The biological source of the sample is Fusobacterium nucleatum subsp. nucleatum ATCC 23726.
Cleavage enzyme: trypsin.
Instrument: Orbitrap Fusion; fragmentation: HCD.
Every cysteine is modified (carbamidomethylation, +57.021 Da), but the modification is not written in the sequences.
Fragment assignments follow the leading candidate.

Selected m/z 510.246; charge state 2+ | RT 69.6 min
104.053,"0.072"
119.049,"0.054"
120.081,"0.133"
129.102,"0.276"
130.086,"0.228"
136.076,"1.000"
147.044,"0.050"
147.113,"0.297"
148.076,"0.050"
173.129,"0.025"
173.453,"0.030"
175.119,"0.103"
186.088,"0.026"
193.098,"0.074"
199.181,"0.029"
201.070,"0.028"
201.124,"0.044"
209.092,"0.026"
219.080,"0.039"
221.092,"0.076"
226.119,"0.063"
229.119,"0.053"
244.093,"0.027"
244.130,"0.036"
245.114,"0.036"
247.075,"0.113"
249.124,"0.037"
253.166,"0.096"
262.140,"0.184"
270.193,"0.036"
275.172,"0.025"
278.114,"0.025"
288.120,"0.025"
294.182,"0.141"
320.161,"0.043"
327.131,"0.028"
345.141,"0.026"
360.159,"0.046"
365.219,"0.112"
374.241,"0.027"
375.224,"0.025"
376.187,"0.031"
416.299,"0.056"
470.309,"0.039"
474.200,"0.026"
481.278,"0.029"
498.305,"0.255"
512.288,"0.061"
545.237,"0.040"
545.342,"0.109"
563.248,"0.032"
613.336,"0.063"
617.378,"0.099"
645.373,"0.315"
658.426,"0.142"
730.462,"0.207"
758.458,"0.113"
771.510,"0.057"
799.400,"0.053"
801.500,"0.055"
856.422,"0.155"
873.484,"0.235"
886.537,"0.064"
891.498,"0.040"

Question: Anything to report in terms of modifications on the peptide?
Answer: Modifications to report: none.

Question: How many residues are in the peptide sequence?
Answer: The peptide is 9 residues long.

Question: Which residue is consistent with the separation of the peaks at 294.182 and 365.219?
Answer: Here the gap is 71.037, a match for alanine (A) with its residue mass of 71.037.

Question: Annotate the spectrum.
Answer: 147.11 [y1], 294.18 [y2], 365.22 [y3], 512.29 [y4], 613.34 [y5], 799.40 [y7], 856.42 [y8], 221.09 [b2], 278.11 [b3], 129.10 [y1-H2O], 130.09 [y1-NH3], 193.10 [a2], 244.09 [int. GGE], 288.12 [int. GET], 320.16 [int. TFA], 345.14 [int. GGET], 120.08 [Imm-F], 136.08 [Imm-Y]

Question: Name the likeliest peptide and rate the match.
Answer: YGGETFAFK (0.99)
Looks chimeric with: IRVEFLDK (2+), giving 262.14 [y2], 270.19 [b2], 375.22 [y3], 498.31 [b4], 645.37 [b5], 758.46 [b6], 873.48 [b7]